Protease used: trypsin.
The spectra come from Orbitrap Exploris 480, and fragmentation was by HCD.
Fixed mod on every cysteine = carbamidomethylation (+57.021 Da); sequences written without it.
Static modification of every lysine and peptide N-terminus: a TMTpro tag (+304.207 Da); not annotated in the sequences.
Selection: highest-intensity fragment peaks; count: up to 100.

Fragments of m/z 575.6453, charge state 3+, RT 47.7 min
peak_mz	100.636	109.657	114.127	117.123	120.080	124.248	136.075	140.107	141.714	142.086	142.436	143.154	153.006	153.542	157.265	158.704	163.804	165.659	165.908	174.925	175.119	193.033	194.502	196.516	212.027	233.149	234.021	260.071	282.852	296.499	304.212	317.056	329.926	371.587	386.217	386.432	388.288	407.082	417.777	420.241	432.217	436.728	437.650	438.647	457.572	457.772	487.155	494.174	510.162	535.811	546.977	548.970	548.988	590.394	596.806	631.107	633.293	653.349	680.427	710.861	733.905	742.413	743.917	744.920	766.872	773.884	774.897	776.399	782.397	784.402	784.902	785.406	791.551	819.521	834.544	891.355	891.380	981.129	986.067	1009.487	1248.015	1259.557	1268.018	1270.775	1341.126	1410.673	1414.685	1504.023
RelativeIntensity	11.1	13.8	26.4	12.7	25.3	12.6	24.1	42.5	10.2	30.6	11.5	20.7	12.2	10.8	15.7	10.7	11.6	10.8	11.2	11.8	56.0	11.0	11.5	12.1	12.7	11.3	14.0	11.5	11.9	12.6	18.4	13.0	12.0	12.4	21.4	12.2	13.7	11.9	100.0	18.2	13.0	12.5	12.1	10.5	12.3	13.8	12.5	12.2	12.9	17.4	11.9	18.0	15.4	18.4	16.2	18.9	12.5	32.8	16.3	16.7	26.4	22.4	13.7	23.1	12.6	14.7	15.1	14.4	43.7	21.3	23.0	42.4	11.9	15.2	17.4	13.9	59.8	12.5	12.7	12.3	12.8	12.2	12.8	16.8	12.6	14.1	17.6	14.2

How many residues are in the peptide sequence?
Its length is 9 residues.

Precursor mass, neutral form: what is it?
Mass (neutral) 1723.914 Da, computed as (m/z − 1.00728) × 3.

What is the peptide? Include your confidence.
1. DLY[Phospho]DAGVKR | confident

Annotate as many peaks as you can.
y5^2 417.777
b4 891.380
y1 175.119
y8^2 653.349
immonium Y 136.075
y2-NH3 590.394
y2^2 304.212
b1 420.241
y5 834.544
y7^2 596.806

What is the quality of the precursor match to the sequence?
Theoretical m/z 575.6458; mass error -0.8 ppm.

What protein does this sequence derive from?
Annexin A2 (ANXA2, P07355), residues 197 to 205; the same sequence is also encoded elsewhere (other genes: 1).